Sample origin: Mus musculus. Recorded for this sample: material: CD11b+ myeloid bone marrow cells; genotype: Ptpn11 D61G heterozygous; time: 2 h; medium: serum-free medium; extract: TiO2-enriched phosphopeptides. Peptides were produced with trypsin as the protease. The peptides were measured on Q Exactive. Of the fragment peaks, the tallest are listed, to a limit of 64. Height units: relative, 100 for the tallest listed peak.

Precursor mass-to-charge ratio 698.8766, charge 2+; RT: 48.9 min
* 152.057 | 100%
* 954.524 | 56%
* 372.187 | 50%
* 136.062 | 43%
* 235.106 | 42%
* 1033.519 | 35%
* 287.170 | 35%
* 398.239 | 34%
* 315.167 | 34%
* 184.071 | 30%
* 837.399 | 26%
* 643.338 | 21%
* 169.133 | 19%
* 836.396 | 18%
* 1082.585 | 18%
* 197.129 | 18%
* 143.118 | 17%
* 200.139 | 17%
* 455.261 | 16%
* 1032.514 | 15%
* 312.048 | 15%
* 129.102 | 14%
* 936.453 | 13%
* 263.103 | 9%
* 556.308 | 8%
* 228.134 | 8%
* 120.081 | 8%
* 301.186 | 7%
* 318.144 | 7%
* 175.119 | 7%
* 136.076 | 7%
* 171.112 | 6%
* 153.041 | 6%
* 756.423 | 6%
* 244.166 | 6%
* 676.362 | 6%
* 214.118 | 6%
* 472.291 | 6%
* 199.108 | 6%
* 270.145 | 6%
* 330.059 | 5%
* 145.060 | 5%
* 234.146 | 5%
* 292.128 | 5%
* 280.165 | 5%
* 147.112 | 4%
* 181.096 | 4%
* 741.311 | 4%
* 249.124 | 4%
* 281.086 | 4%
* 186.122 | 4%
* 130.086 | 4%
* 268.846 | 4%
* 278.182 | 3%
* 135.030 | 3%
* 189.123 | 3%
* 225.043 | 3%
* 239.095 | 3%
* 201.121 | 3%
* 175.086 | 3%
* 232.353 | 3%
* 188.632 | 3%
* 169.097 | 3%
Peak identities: 147.112: y_1+; 301.186: y_3+; 398.239: y_4+; 455.261: y_5+; 556.308: y_6+; 643.338: y_7+; 756.423: y_8+; 954.524: y_10+; 1082.585: y_12+; 145.060: b_1+; 315.167: b_3+; 372.187: b_4+; 129.102: y_1-H2O+; 130.086: y_1-NH3+; 186.122: y_2-H2O+; 184.071: b_2-H2O+; 287.170: a_3+; 228.134: internal-GIG; 270.145: internal-APT
Ranking:
1) (carb)-TGIGAPTISTGPPGK, 90%
Elemental formula: C60H101N17O21; Theoretical neutral mass: 1395.7358 Da; Matched intensity: 40%; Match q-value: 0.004; From protein: Chitinase-like protein 3 (Chil3, O35744); Residues: 279-293; Species: Mus musculus; Measured neutral mass: 1395.739 Da; Residues whose order the peaks leave open: G2-I3, P6-T7, P13-G14